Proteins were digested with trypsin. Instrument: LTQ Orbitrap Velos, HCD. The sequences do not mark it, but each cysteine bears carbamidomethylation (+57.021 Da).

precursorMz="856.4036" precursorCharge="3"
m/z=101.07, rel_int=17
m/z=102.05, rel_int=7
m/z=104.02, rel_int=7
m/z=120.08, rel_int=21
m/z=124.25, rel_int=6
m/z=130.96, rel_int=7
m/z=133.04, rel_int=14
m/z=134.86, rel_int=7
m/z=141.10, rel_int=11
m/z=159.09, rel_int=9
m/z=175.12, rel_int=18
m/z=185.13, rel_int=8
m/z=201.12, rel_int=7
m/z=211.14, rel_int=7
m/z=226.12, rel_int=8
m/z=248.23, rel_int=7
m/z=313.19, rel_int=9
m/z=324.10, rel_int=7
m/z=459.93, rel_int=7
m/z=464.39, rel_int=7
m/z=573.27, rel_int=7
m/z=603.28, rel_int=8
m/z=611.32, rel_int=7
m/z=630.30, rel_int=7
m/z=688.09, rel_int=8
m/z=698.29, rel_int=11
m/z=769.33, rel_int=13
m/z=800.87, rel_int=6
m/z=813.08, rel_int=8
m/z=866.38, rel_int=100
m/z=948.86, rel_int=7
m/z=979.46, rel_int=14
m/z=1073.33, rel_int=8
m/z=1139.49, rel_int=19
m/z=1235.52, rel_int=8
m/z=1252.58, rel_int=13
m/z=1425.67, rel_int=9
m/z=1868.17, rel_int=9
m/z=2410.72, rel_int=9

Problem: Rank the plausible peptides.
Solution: ALQMEGLQEDSILCLPAAYCER, 99%

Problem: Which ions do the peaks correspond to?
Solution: 175.12 -> y1, 698.29 -> y5, 769.33 -> y6, 866.38 -> y7, 979.46 -> y8, 1139.49 -> y9, 1252.58 -> y10, 185.13 -> b2, 313.19 -> b3, 573.27 -> b5, 201.12 -> SI internal, 211.14 -> LP internal, 324.10 -> YC internal, 101.07 -> imm. Q, 102.05 -> imm. E, 133.04 -> imm. C(cam)